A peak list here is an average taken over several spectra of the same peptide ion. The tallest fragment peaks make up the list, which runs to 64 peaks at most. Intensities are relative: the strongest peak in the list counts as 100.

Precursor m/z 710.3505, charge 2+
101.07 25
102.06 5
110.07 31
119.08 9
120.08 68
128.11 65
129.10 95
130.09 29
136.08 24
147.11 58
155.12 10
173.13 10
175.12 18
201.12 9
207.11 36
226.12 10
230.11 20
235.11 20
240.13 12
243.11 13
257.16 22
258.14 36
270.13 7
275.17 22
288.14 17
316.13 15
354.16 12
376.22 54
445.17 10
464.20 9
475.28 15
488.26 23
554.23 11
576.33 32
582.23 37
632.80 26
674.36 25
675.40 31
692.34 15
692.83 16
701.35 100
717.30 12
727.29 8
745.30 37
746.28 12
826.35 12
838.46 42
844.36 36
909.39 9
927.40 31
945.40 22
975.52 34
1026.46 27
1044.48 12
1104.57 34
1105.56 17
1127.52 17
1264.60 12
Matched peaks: 101.07 (Q immonium), 102.06 (E immonium), 110.07 (H immonium), 128.11 (a1), 129.10 (y1-H2O), 130.09 (y1-NH3), 136.08 (Y immonium), 147.11 (y1), 173.13 (internal-VT-CO), 201.12 (internal-VT), 230.11 (internal-TQ), 257.16 (y2-H2O), 258.14 (y2-NH3), 275.17 (y2), 288.14 (a2), 316.13 (b2), 376.22 (y3), 445.17 (b3), 464.20 (b7-H2O++), 475.28 (y4), 488.26 (y8++), 554.23 (a4), 576.33 (y5), 582.23 (b4), 632.80 (y10++), 675.40 (y6), 701.35 (parent-H2O++), 717.30 (a5), 727.29 (b5-H2O), 745.30 (b5), 826.35 (b6-H2O), 838.46 (y7), 844.36 (b6), 927.40 (b7-H2O), 945.40 (b7), 975.52 (y8), 1026.46 (b8-H2O), 1044.48 (b8), 1127.52 (b9-H2O), 1264.60 (y10)
What it could be:
1. [+42.0106]-IC[+57.0215]EHYVTVTQK 0.99
Modified residues: acetylation on the N-terminus and carbamidomethylation on C2; Calculated mass: 1418.6864 Da; Intensity explained: 77%; Species: Escherichia coli; Stretches of unproven order: none

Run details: The sample originates from Escherichia coli. MS/MS fragmentation: HCD.